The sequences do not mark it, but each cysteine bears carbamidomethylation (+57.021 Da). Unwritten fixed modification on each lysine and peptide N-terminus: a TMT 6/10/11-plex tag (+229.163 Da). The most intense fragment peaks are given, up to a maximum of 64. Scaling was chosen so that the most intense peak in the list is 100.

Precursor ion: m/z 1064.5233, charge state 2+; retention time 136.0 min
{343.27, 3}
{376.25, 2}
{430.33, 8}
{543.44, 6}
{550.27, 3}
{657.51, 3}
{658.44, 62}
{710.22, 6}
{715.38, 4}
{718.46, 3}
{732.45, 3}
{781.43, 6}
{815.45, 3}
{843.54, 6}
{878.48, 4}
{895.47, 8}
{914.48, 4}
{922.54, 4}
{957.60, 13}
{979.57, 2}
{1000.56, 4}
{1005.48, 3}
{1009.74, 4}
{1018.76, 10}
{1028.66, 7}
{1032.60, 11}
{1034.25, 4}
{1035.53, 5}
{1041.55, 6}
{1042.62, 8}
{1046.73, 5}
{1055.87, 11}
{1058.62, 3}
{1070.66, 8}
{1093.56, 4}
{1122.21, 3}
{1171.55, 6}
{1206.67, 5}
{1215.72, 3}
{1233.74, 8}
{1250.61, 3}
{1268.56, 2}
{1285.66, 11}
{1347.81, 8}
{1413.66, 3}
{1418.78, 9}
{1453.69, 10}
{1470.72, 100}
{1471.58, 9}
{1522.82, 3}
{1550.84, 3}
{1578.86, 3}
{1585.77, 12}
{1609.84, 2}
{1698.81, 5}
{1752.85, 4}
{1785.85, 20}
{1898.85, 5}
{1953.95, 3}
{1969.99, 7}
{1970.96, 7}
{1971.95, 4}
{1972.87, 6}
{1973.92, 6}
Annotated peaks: no ion series assigned
Proposed peptide: unidentified
Precursor neutral mass: 2127.032 Da

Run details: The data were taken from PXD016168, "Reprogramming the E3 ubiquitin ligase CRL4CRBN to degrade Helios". Species sampled: Homo sapiens. The sample: run type: fraction series; strain: Jurkat; material: cells; health: T-cell acute lymphoblastic leukemia cell line; time: 4 hours; tmt channels: vehicle (DMSO) x3, ALV1 1 µM, ALV2 1 µM; fraction: 24. The digestion used trypsin. The instrument in this experiment was Orbitrap Fusion Lumos; ions were fragmented by CID. The fragment scans are low resolution (about ±0.5 m/z).